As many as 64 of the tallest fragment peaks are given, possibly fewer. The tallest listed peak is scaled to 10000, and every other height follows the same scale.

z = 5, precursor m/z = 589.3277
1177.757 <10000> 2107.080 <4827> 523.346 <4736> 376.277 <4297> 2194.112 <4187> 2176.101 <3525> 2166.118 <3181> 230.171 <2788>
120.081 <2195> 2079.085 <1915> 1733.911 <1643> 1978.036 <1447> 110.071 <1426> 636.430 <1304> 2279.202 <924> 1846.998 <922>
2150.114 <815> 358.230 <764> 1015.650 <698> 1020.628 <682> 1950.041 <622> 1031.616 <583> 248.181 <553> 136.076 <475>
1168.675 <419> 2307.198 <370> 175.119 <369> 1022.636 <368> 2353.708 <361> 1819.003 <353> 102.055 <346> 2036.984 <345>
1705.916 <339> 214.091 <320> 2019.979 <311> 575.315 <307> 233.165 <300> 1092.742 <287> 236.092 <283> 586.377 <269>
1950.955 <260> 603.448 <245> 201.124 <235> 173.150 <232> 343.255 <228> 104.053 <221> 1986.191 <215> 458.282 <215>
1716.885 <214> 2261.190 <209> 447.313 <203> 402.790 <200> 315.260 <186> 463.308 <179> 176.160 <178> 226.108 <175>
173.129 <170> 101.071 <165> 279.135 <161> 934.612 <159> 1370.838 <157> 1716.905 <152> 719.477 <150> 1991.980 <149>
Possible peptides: {"[TMT6plex]-STESSSGPK[TMT6plex]REEIMESILFK[TMT6plex]": 0.90}
Molecular formula: C120[13C]12H219N28[15N]3O41S | Precursor mass error: -0.6 ppm | Backbone bonds with an ion: 8 of 19 | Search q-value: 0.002 | Source protein: Ataxin-2 (ATXN2, Q99700) | Measured neutral mass: 2941.602 Da
Marked peaks: y1 376.28; y2 523.35; y3 636.43; b12 1733.91; b13 1847.00; b14 1978.04; b15 2107.08; b16 2194.11; b17 2307.20; b12-NH3 1716.89; b16-H2O 2176.10; a12 1705.92; a13 1819.00; a14 1950.04; a15 2079.09; a16 2166.12; a17 2279.20; internal SI-CO 173.13; internal SI 201.12; Imm-E 102.06; Imm-M 104.05; Imm-F 120.08; intact tag 230.17

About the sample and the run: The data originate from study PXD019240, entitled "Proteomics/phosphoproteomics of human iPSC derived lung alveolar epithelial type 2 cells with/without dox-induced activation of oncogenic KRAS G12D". Sample origin: Homo sapiens. Experimental condition: strain: iPSC line with NKX2-1 GFP and SFTPC tdTomato reporters; material: iPSC-derived alveolar epithelial type 2 cells; genotype: doxycycline-inducible KRAS G12D in AAVS1; extract: whole proteome; tmt mix: doxycycline vs vehicle. Digestion protease: trypsin. Acquisition instrument: Q Exactive HF-X. Fragment m/z values are singly charged equivalents where a charge could be assigned, and as recorded otherwise.